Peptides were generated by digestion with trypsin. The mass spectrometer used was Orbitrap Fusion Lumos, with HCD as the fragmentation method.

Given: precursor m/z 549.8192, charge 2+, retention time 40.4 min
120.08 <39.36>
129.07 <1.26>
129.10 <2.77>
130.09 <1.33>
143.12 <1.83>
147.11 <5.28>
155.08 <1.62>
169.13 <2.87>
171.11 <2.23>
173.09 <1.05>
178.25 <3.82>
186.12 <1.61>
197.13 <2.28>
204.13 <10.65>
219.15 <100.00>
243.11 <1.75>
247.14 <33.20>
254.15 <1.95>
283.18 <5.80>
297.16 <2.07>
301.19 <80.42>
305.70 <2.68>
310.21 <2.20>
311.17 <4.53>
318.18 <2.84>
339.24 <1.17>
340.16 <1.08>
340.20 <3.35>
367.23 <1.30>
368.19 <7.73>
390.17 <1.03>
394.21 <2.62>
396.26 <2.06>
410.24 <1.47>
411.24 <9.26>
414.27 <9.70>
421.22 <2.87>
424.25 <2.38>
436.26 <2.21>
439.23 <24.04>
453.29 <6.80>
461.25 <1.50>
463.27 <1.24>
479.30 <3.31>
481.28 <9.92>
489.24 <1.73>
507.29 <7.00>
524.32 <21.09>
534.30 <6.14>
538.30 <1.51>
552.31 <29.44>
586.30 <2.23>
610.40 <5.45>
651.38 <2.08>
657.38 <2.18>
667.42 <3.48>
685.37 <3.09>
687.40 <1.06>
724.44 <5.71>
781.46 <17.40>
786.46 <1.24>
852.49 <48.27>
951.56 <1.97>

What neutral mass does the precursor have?
The m/z less the proton mass (1.00728), all multiplied by 2, is 1097.624 Da.

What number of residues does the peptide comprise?
12 amino acid residues.

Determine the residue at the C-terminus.
K, that is, lysine.

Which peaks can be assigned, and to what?
y1 +K at 147.11, y2 +G at 204.13, y3 +P at 301.19, y4 +I at 414.27, y6 +PV at 610.40, y6^2+ at 305.70, y8 +GG at 724.44, y9 +G at 781.46, y10 +A at 852.49, y11 +V at 951.56, b2 +FV at 247.14, b3 +A at 318.18, b6 +GGG at 489.24, b7 +P at 586.30, b8 +V at 685.37, y1-H2O at 129.10, y1-NH3 at 130.09, y2-H2O at 186.12, y3-H2O at 283.18, y4-H2O at 396.26, a2 at 219.15, a6 at 461.25, internal AG at 129.07, internal VA-CO at 143.12, internal GP at 155.08, internal PV-CO at 169.13, internal VA at 171.11, internal PV at 197.13, internal AGGG at 243.11, internal GPV at 254.15, internal PVI at 310.21, internal GGPV at 311.17, internal GPVI at 367.23, immonium F at 120.08

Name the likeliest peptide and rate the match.
FVAGGGPVIPGK
Estimated confidence: 99%

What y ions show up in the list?
y1, y2, y3, y4, y6, y8, y9, y10 and y11.

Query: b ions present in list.
b2, b3, b6, b7 and b8.

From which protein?
Carbon starvation protein CstA (Moth_1963, Q2RH28), residues 281 to 292; it is shared, with other genes numbering 1.